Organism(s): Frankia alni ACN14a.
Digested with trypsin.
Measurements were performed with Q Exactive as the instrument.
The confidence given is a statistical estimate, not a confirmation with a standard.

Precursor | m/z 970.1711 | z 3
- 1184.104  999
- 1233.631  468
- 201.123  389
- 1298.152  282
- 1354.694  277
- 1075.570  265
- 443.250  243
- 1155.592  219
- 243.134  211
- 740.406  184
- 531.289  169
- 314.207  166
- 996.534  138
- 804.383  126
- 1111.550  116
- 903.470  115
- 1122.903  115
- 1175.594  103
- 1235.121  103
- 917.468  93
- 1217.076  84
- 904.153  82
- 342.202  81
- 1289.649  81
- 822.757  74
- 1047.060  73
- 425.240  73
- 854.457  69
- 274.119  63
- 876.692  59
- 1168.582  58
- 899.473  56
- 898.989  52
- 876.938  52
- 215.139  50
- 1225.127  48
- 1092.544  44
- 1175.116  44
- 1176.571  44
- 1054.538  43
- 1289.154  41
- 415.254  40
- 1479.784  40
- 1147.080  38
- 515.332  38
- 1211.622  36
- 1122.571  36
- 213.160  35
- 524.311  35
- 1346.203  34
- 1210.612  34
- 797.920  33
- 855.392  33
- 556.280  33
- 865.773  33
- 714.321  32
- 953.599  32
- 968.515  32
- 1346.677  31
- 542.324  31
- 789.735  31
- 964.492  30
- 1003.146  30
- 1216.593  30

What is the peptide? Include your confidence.
#1 TVLEVGC(cam)GTGQVLDRLVGHLGTDQVER [99%]

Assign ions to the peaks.
* 201.123 = b2
* 213.160 = internal-VL
* 215.139 = internal-LE-CO
* 243.134 = internal-LE
* 314.207 = b3
* 342.202 = internal-VLE
* 415.254 = a4
* 425.240 = b4-H2O
* 443.250 = b4
* 524.311 = b5-H2O
* 531.289 = y4
* 542.324 = b5
* 556.280 = y10++
* 740.406 = y13++
* 797.920 = y14++
* 804.383 = y7
* 854.457 = y15++
* 865.773 = y24+++
* 899.473 = b17++
* 903.470 = y25+++
* 917.468 = y8
* 964.492 = precursor-NH3+++
* 1047.060 = y19++
* 1054.538 = y9
* 1075.570 = y20++
* 1111.550 = y10
* 1147.080 = y21-NH3++
* 1155.592 = y21++
* 1175.594 = y22-NH3++
* 1184.104 = y22++
* 1210.612 = y11
* 1211.622 = y11 iso1
* 1225.127 = y23-NH3++
* 1233.631 = y23++
* 1289.154 = y24-H2O++
* 1289.649 = y24-NH3++
* 1298.152 = y24++
* 1354.694 = y25++